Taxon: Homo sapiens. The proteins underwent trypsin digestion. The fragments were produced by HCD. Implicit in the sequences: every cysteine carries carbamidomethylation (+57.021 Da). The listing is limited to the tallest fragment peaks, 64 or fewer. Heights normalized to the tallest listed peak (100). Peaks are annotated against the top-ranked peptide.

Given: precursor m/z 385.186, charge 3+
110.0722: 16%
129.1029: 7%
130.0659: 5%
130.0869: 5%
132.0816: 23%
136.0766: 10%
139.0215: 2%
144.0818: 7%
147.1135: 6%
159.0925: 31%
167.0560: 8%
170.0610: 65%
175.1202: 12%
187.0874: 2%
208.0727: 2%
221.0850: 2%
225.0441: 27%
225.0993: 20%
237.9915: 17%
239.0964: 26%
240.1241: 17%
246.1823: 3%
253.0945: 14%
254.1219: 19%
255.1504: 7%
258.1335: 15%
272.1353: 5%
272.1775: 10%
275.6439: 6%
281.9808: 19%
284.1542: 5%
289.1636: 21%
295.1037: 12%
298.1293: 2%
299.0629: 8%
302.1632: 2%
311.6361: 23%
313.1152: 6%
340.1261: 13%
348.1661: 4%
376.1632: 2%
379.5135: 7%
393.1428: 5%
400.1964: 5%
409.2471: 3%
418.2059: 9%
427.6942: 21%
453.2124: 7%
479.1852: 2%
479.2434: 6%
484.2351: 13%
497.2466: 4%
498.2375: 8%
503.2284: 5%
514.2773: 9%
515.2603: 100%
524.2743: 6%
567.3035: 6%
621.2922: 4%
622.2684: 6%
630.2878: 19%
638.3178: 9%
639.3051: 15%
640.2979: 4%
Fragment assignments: 175.12 = y1 | 289.16 = y2 | 418.21 = y3 | 515.26 = y4 | 258.13 = y4^2 | 630.29 = y5 | 427.69 = y7^2 | 484.24 = y8^2 | 272.14 = y2-NH3 | 400.20 = y3-H2O | 497.25 = y4-H2O | 498.24 = y4-NH3 | 272.18 = a2 | 379.51 = precursor-NH3^3 | 340.13 = internal SHD | 453.21 = internal ISHD | 110.07 = imm H | 159.09 = imm W
Assignment: WISHDPQ[+0.9840]NR
Estimated probability: 95%
Lower-ranked matches: none close
PTMs: deamidation on Q7
Intensity explained: 40%
Bonds covered: 7 of 8
From protein: Kelch-like protein 10 (KLHL10, Q6JEL2)
Residues: 210-218
Order taken from the database: S3-H4